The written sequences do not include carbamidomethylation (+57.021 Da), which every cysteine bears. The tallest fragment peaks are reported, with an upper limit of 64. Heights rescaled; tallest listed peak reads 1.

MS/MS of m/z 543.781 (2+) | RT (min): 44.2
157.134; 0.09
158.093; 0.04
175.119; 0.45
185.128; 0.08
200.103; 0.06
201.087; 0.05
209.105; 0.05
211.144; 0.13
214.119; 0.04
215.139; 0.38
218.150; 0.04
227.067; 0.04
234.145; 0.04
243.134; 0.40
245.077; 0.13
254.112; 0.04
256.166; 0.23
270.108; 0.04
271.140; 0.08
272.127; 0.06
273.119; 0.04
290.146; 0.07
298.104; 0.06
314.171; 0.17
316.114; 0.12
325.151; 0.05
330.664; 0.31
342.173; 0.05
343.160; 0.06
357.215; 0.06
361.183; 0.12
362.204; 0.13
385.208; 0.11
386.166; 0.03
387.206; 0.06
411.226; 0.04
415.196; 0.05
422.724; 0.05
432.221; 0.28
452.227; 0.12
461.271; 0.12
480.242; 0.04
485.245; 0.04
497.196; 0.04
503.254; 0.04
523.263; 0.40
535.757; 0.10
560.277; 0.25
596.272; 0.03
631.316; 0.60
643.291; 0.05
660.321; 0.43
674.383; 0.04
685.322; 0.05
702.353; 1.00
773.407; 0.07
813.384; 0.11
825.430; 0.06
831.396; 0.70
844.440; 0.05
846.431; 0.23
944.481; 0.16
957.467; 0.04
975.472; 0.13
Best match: AALEAAQAADR
Est. probability: 0.99
Chemical formula: C44H75N15O17 | Calculated mass: 1085.5465 Da | Cleavages seen: 9 of 10 | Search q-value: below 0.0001 | From protein: Acetolactate synthase, catabolic, putative (SPO2885, Q5LPG3) | Location: 512-522 | Taxon: Ruegeria pomeroyi
Peak annotations:
157.134 internal AL-CO
158.093 y1-NH3+
175.119 y1+
185.128 internal AL
200.103 internal AQ
201.087 internal EA
215.139 internal LE-CO
243.134 internal LE
256.166 b3+
271.140 internal AAQ
272.127 y5-NH3++
273.119 y2-NH3+
290.146 y2+
314.171 internal ALE
357.215 a4+
361.183 y3+
385.208 b4+
386.166 internal QAAD
415.196 y4-NH3+
432.221 y4+
560.277 y5+
631.316 y6+
685.322 y7-NH3+
702.353 y7+
813.384 y8-H2O+
831.396 y8+
944.481 y9+
Probably mixed in: EDALHAYNR (2+, m/z 544.76): b2+ 245.077, b3+ 316.114, y3+ 452.227, y4+ 523.263, y5+ 660.321, y6+ 773.407, y7+ 844.440

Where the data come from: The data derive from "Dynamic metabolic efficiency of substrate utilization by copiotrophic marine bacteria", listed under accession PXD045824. Organisms in this study: Alteromonas macleodii and Ruegeria pomeroyi DSS-3. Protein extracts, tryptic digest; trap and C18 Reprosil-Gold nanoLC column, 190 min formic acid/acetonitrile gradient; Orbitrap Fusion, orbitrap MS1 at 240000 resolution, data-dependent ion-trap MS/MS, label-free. Sample details: strain: DSS-3; material: cells; medium: acetate. The sample was digested using trypsin. Spectra were acquired on Orbitrap Fusion.